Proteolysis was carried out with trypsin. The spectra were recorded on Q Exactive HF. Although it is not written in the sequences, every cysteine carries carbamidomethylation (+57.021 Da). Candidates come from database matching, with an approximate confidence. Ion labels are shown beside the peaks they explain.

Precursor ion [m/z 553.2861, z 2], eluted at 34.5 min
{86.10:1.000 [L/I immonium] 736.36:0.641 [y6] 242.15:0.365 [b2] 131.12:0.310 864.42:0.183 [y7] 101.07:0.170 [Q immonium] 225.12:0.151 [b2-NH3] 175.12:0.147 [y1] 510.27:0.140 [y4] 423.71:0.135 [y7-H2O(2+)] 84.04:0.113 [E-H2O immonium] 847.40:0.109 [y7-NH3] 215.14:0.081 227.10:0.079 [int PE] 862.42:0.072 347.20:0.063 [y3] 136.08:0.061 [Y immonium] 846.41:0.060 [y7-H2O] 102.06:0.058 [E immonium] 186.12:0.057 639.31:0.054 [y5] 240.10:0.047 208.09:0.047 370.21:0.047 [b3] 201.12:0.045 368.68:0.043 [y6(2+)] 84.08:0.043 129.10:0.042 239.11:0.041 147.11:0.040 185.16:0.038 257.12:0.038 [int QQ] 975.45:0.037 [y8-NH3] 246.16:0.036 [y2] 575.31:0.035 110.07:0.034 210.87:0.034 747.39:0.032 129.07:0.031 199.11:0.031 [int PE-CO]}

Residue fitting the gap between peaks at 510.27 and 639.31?
A residue mass of 129.04, that of glutamate (E), matches the observed gap of 129.04.

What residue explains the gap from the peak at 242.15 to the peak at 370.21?
That is a gap of 128.06, so it matches glutamine (Q) (residue mass 128.06).

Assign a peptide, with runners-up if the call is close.
LQQPEYTAR
Certainty: 0.99

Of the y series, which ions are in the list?
y1, y2, y3, y4, y5, y6 and y7.